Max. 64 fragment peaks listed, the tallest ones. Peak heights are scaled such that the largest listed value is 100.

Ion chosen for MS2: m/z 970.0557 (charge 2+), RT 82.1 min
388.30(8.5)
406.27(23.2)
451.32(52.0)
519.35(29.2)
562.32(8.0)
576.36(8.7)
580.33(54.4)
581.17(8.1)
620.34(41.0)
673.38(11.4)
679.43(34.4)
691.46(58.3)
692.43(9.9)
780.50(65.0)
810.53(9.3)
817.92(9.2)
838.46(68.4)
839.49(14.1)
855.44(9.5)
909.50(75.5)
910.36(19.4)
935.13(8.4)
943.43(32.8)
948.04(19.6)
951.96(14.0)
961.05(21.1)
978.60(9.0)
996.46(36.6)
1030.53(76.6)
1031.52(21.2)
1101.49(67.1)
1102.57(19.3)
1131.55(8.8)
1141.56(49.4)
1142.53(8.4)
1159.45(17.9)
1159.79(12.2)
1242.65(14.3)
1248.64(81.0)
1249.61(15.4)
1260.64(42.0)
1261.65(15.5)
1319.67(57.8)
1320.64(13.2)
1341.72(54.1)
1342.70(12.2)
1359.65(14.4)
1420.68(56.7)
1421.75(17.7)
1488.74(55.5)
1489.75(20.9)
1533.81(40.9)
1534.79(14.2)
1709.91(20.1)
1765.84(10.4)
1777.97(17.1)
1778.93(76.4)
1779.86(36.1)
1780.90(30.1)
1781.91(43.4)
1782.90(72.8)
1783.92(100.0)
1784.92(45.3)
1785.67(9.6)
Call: [+304.2071]-TLTAFASYTVEK[+304.2071]
Match probability: 99%
Monoisotopic mass: 1938.0959 Da
Precursor error: +0.5 ppm
Share of listed intensity explained: 73%
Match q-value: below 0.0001
Protein match: Dimethylglycine oxidase (KY5_1140, A0A291Q3R3)
Residues: 64-75
Organism: Streptomyces formicae
Precursor neutral mass: 1938.097 Da
Residues whose order the peaks leave open: none
What each peak is:
406.27 b1
451.32 y1
519.35 b2
562.32 y2-H2O
580.33 y2
581.17 y2 13C
620.34 b3
673.38 b4-H2O
679.43 y3
691.46 b4
692.43 b4 13C
780.50 y4
810.53 a5
838.46 b5
839.49 b5 13C
909.50 b6
910.36 b6 13C
943.43 y5
961.05 precursor-H2O^2
978.60 b7-H2O
996.46 b7
1030.53 y6
1031.52 y6 13C
1101.49 y7
1102.57 y7 13C
1131.55 a8
1141.56 b8-H2O
1142.53 b8-H2O 13C
1159.45 b8
1242.65 b9-H2O
1248.64 y8
1249.61 y8 13C
1260.64 b9
1261.65 b9 13C
1319.67 y9
1320.64 y9 13C
1341.72 b10-H2O
1342.70 b10-H2O 13C
1359.65 b10
1420.68 y10
1421.75 y10 13C
1488.74 b11
1489.75 b11 13C
1533.81 y11
1534.79 y11 13C

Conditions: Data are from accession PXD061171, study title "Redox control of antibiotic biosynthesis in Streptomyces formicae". Organism of origin: Streptomyces formicae. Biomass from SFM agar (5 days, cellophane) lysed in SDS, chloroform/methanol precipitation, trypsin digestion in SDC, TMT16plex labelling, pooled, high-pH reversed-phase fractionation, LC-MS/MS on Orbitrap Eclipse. Recorded for this sample: material: whole-cell biomass; medium: SFM agar; time: 5 days growth. Proteolysis: trypsin. Fragment spectra were generated by CID and measured on Orbitrap Eclipse. Fragment masses are of low resolution, good to about 0.5 m/z.